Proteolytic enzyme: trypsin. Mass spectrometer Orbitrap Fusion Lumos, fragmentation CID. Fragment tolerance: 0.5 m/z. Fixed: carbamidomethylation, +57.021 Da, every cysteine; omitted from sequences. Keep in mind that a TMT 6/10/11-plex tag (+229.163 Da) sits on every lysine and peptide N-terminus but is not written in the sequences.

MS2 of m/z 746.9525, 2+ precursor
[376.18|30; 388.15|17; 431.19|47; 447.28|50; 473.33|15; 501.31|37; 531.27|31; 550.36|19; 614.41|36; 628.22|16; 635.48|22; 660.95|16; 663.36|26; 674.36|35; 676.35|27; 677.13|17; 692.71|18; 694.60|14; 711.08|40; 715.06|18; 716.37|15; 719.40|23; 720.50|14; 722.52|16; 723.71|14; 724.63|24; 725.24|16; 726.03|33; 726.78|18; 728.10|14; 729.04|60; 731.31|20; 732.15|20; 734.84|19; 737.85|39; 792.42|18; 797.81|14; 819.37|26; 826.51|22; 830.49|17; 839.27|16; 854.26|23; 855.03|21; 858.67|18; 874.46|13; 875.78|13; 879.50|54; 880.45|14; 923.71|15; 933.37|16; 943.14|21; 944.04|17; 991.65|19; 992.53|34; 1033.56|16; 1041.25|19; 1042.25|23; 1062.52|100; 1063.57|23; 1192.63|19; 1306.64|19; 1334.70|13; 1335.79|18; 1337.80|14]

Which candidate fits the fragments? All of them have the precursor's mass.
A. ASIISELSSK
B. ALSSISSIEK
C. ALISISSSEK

Best fit: A
Counting the matched b and y ions gives 12 for A, 6 for B and 4 for C.

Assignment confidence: confident
Fragment assignments: y1 (376.18), b2 (388.15), a3 (473.33), b3 (501.31), y3 (550.36), b4 (614.41), y4 (663.36), prec-H2O^2 (737.85), y5 (792.42), b6 (830.49), y6 (879.50), y6 isotope (880.45), y7 (992.53), y9 (1192.63)